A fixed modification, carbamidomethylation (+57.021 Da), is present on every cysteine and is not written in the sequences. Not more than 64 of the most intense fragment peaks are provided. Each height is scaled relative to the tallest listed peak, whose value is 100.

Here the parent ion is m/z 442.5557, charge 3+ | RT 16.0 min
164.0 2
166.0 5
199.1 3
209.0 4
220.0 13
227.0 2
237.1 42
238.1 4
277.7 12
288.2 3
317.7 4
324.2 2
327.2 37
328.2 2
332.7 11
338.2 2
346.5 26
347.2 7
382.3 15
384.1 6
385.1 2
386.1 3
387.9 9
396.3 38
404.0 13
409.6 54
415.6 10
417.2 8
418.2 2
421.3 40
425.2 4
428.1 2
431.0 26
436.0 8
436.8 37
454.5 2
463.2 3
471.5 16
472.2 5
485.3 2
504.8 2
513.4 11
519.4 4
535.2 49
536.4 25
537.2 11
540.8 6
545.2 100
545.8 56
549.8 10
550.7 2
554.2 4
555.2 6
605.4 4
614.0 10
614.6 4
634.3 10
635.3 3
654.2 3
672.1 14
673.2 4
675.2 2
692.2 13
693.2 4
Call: VHFGNHVVM(ox)NR
Reliability: 0.99
Modifications: oxidation on M9
Cleavages seen: 8 of 10
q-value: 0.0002
Neutral mass: 1324.645 Da
Fragment annotation: y9^2 545.2, y10^3 409.6, y4 535.2, b2 237.1, b7^2 396.3, prec-H2O^3 436.8, b6^2 or b9^3 346.5, y8^2 471.5, b6 692.2, y5 634.3, y10^2 614.0, y3 436.0, b3 384.1, b5 555.2, y5^2 317.7, b9^2 519.4, b6 isotope 693.2, y6^2 386.1, y5 isotope 635.3, b3 isotope 385.1

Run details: The sample: run type: standard; material: synthetic tryptic peptide pool. Tandem mass spectra were obtained on Orbitrap Fusion ETD by means of CID fragmentation. MS2 resolution: low (0.5 m/z tolerance). No biological sample was used; the peptides were synthesised.